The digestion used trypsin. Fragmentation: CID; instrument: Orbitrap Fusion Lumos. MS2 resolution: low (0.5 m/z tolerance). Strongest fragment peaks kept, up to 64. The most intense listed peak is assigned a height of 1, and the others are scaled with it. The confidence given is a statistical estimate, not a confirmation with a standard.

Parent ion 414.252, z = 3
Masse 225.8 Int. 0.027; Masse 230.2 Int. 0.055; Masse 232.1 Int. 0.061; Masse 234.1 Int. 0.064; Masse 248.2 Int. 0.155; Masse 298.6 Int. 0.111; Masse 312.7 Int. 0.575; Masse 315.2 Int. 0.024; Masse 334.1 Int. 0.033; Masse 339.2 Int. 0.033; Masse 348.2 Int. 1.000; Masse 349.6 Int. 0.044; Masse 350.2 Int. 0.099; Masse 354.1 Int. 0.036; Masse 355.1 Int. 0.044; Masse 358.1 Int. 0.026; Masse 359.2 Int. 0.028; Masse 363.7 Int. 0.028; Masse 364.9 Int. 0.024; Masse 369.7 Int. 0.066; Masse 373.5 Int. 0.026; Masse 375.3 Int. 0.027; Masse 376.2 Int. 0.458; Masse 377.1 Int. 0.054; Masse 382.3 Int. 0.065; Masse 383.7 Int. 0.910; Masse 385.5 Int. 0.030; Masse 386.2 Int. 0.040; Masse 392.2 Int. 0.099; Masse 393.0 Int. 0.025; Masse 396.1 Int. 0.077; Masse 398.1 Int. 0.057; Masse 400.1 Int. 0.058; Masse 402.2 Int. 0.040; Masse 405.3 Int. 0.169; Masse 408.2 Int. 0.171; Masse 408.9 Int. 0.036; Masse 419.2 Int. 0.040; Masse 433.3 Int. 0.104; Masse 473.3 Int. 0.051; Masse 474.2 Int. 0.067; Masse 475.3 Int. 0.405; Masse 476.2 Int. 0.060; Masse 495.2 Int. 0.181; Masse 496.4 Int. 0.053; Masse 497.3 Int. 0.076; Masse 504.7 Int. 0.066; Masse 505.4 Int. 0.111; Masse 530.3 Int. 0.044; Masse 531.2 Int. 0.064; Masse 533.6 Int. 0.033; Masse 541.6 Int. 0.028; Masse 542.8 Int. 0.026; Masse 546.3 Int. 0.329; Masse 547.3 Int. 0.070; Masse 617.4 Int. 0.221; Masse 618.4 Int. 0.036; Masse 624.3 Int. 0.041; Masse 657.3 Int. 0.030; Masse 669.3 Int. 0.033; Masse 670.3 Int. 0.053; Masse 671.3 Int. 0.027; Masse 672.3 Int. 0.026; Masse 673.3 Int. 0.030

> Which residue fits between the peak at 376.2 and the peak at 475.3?
Between the peaks lies a gap of 99.1, matching valine (V), for which the residue mass is 99.1.

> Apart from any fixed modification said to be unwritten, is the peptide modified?
Yes, the peptide is modified: a TMT 6/10/11-plex tag on the N-terminus and a TMT 6/10/11-plex tag on K7.

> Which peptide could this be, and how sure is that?
#1 (+229.16)-QHEAAVK(+229.16) 99%

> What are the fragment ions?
{"248.2": "b2 2+", "312.7": "b3 2+", "348.2": "b4 2+", "376.2": "y1", "377.1": "y1 13C", "383.7": "b5 2+", "408.2": "precursor-H2O 3+", "433.3": "b6 2+ or y6-H2O 2+", "475.3": "y2", "476.2": "y2 13C", "495.2": "b2", "496.4": "b2 13C", "546.3": "y3", "547.3": "y3 13C", "617.4": "y4", "618.4": "y4 13C", "624.3": "b3"}

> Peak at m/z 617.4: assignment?
m/z 617.4 represents y4, namely the last 4 residues (AAVK), charge 1+.

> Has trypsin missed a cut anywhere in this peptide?
It has none.

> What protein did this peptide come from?
Abnormal spindle-like microcephaly-associated protein homolog (Aspm, Q8CJ27), residues 1865 to 1871 (shared; other genes: 1).

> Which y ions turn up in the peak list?
y1, y2, y3 and y4.